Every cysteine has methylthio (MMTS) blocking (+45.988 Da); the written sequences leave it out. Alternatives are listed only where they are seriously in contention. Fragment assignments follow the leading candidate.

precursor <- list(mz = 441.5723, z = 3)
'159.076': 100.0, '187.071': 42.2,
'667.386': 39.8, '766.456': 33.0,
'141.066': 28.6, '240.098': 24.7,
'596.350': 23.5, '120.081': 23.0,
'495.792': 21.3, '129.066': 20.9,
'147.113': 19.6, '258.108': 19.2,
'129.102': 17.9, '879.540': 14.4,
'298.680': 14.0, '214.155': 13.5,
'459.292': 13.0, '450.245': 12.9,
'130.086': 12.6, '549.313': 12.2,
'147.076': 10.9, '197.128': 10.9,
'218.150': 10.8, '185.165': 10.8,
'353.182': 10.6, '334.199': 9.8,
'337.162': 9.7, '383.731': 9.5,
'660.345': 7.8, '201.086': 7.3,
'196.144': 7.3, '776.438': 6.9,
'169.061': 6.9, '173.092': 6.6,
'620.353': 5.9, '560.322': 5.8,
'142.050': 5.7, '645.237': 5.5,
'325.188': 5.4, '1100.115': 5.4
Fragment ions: y1 (147.113); y2 (218.150); y4 (459.292); y5 (596.350); y5^2 (298.680); y6 (667.386); y6^2 (334.199); y7 (766.456); y7^2 (383.731); y8 (879.540); b2 (187.071); y1-H2O (129.102); y1-NH3 (130.086); y9-NH3^2 (495.792); b2-H2O (169.061); a2 (159.076); AE-CO internal (173.092); AE internal (201.086); EQ-H2O internal (240.098); EQ internal (258.108); AHQ internal (337.162); AHQL internal (450.245)
Match: DAEQIVAHQLAK
Confidence: confident
Alternative assignments: none
Elemental formula: C57H95N17O19
Monoisotopic mass: 1321.6990 Da
Neutral mass: 1321.695 Da
Specificity: one end was not made by the enzyme

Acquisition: The sample is from Marchantia polymorpha. The proteins underwent trypsin digestion. Fragmentation was carried out by HCD, with Orbitrap Exploris 480 as the instrument.